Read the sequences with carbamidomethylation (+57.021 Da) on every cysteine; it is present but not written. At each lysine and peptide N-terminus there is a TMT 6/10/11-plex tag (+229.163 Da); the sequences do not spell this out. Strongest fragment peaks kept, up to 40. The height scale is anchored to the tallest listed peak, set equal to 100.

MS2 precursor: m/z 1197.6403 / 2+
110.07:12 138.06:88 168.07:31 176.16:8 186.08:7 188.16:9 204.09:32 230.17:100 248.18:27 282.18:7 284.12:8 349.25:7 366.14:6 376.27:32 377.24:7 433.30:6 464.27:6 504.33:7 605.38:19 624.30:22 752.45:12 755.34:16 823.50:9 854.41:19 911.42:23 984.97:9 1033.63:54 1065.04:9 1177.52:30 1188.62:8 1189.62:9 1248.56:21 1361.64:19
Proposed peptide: FSCMVGHEALPLAFTQK
ID confidence: 99%
PTMs: only the fixed ones; Precursor error: +0.8 ppm; Share of listed intensity explained: 63%; Cleavages seen: 14 of 16; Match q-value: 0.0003; Precursor neutral mass: 2393.266 Da
Fragment annotation: {"imm. H": 110.07, "cleaved tag": 230.17, "internal ALP": 282.18, "a1+": 349.25, "y1+": 376.27, "b1+": 377.24, "b2+": 464.27, "y2+": 504.33, "y3+": 605.38, "b3+": 624.30, "y4+": 752.45, "b4+": 755.34, "y5+": 823.50, "b5+": 854.41, "b6+": 911.42, "y7+": 1033.63, "b8+": 1177.52, "p-H2O++": 1188.62, "b9+": 1248.56, "b10+": 1361.64}

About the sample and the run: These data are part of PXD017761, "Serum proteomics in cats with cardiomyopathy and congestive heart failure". Organism: Felis catus. Sample details: material: serum. Digestion was done with trypsin. The spectra were recorded on Q Exactive.